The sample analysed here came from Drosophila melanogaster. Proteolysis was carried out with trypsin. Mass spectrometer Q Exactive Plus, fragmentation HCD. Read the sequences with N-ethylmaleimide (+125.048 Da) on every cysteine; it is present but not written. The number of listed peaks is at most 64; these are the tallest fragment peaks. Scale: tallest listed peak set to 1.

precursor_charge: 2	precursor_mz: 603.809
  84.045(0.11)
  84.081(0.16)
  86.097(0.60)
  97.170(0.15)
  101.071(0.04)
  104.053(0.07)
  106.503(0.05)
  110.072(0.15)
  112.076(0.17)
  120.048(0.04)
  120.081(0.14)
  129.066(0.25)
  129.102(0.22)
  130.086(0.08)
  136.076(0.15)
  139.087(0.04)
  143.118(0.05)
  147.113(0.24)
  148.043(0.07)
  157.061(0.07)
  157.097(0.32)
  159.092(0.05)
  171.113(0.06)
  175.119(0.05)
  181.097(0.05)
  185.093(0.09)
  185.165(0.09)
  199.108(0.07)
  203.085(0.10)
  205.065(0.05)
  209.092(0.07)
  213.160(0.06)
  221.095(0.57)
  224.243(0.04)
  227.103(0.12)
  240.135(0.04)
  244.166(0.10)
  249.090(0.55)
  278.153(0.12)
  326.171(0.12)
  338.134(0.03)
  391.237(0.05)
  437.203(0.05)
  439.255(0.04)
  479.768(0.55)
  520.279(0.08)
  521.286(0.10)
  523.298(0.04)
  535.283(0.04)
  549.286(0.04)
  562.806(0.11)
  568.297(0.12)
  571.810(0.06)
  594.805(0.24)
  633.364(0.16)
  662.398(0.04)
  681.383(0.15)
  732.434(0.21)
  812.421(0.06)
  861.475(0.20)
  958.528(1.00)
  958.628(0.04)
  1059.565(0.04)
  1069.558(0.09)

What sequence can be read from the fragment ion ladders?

From precursor m/z 603.809 and charge 2+, the neutral mass comes to 1205.603 Da.

The y-ion series, read from the C-terminus, with a start of 19.018 (water plus a proton):
y1 147.113: +128.095 = K
y2 278.153: +131.040 = M
y3 391.237: +113.084 = L/I
y4 520.279: +129.042 = E
y5 633.364: +113.085 = L/I
y6 732.434: +99.070 = V
y7 861.475: +129.041 = E
y8 958.528: +97.053 = P
Going from the last y ion to the whole peptide (MH+): 248.08 = a gap consistent with M(+15.99) + T

Partial sequence: <248.08>PEVLELMK. L = Leu or Ile.

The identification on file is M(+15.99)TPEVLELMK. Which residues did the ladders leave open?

- M(+15.99)T: calculated 248.083, observed 248.08
Peptide mass: 1205.604 Da (calculated).

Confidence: very strong
Assignments:
y8+ 958.528
L/I immonium 86.097
a2+ 221.095
y8++ 479.768
b2+ 249.090
parent-H2O++ 594.805
y1+ 147.113
y1-H2O+ 129.102
y6+ 732.434
y7+ 861.475
y5+ 633.364
K-NH3 immonium 84.081
int(PEVLEL) 681.383
y2+ 278.153
int(PEVLE) 568.297
int(PEV) 326.171
int(PE) 227.103
E-H2O immonium 84.045
y9-H2O++ 521.286
b2-CH4SO+ 185.093
int(VL-CO) 185.165
y1-NH3+ 130.086
y4+ 520.279
int(PE-H2O) 209.092
int(TP) 199.108
M immonium 104.053
int(TP-CO) 171.113
parent-CH4SO++ 571.810
int(VL) 213.160
y3+ 391.237
int(TP-H2O) 181.097
int(PEVL) 439.255
a1+ 120.048